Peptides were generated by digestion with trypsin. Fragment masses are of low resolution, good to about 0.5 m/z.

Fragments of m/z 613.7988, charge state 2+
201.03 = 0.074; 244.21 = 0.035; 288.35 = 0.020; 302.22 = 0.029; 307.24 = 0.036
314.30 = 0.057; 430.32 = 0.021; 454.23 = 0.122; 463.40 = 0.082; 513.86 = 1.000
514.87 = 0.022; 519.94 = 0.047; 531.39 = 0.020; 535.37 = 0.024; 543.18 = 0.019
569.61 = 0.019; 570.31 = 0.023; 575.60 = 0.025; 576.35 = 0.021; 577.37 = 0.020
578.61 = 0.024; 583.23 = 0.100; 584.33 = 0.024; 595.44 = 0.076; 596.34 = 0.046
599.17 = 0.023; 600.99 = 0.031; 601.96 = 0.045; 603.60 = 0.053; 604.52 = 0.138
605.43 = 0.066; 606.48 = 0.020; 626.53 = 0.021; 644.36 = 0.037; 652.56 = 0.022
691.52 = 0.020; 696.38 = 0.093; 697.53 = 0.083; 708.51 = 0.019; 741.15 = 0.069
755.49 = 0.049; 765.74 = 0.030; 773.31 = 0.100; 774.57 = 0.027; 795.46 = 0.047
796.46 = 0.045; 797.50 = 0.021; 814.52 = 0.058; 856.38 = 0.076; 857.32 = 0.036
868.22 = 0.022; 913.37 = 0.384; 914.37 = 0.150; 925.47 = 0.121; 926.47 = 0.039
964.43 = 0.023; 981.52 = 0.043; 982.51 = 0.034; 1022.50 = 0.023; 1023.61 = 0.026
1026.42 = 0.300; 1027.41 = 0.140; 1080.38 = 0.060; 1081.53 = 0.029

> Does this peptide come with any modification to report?
Yes; carbamidomethylation on C5 and carbamidomethylation on C9.

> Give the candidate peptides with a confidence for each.
- SILGC[+57.0215]LEFC[+57.0215]K	very strong, 99%

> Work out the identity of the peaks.
307.24 [y2]; 454.23 [y3]; 583.23 [y4]; 696.38 [y5]; 856.38 [y6]; 913.37 [y7]; 1026.42 [y8]; 513.86 [y8²⁺]; 570.31 [y9²⁺]; 201.03 [b2]; 314.30 [b3]; 644.36 [b6]; 773.31 [b7]; 1080.38 [b9]; 604.52 [precursor-H2O²⁺]; 584.33 [y4 13C]; 857.32 [y6 13C]; 914.37 [y7 13C]; 1027.41 [y8 13C]; 1081.53 [b9 13C]

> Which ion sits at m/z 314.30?
What appears at m/z 314.30 is b3, namely the first 3 residues (SIL), charge 1+.

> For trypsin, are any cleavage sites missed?
Missed cleavages: none.